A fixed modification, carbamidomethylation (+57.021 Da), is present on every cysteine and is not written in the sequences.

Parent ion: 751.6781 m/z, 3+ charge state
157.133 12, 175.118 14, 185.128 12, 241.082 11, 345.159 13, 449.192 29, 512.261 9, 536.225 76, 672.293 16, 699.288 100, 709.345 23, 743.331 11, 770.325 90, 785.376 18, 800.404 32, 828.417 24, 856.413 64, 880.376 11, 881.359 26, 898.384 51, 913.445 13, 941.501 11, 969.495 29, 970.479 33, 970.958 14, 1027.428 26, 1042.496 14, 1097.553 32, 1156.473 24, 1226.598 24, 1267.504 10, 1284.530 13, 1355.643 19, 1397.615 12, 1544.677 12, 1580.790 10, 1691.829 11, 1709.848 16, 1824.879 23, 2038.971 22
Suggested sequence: LACINHFIQEEQAYSGGCR
Conf.: 99%
Other candidates: none
Chemical formula: C95H145N29O31S2
Calculated monoisotopic mass: 2252.0103 Da
Error: +1.0 ppm
Source protein: Tetraspanin (g.35923, A0A1B6FNG8)
Protein positions: 202-220
Observed mass: 2252.012 Da
Ion assignments: 157.133 [a2], 175.118 [y1], 185.128 [b2], 345.159 [b3], 449.192 [y4], 512.261 [int INHF], 536.225 [y5], 699.288 [y6], 709.345 [b6], 770.325 [y7], 828.417 [a7], 856.413 [b7], 880.376 [y8-H2O], 881.359 [y8-NH3], 898.384 [y8], 941.501 [a8], 969.495 [b8], 1027.428 [y9], 1097.553 [b9], 1156.473 [y10], 1226.598 [b10], 1267.504 [y11-NH3], 1284.530 [y11], 1355.643 [b11], 1397.615 [y12], 1544.677 [y13]

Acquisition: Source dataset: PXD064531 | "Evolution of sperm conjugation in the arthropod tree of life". Sample details: organism: Cuerna striata; material: spermatostyles (pooled from several males); extract: SDS-PAGE gel slice, in-gel tryptic digest; fraction: gel slice 2. Protease used: trypsin. Mass spectrometer used: Orbitrap Fusion Lumos.